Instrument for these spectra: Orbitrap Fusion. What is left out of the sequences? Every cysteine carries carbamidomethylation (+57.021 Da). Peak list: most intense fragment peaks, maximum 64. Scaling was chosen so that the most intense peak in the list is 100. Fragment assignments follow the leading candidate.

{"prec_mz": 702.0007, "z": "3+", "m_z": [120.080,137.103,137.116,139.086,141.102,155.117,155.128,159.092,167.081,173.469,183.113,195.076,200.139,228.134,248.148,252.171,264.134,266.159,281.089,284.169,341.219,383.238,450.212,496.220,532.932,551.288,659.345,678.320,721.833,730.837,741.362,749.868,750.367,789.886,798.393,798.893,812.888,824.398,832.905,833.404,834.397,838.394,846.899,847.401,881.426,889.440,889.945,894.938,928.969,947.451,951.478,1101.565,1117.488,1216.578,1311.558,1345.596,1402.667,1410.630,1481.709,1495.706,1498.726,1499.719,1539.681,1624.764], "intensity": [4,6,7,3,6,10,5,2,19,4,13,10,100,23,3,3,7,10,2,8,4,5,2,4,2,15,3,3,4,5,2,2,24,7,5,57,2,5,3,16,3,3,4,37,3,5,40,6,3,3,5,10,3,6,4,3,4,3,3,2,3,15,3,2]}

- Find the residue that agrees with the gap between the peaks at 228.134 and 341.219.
  Between the peaks lies a gap of 113.085, matching leucine or isoleucine (L/I), for which the residue mass is 113.084.

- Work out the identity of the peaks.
  y1+ 155.128; y2+ 284.169; y3+ 383.238; y5+ 659.345; y8+ 1101.565; y8++ 551.288; y9+ 1216.578; y10+ 1402.667; y11+ 1499.719; y11++ 750.367; y12++ 798.893; b2+ 228.134; b3+ 341.219; y1-H2O+ 137.116; y2-H2O+ 266.159; y11-H2O+ 1481.709; y11-H2O++ 741.362; y12-H2O++ 789.886; y13-H3PO4++ 833.404; y14-H3PO4++ 889.945; a2+ 200.139; int IS[+79.9663] 281.089; int PPWD 496.220; imm(F) 120.080; imm(W) 159.092

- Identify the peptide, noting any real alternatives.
  1. NIIS[+79.9663]PPWDFR[+10.0083]EFEVEK[+8.0142]	very high

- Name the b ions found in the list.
  b2 and b3.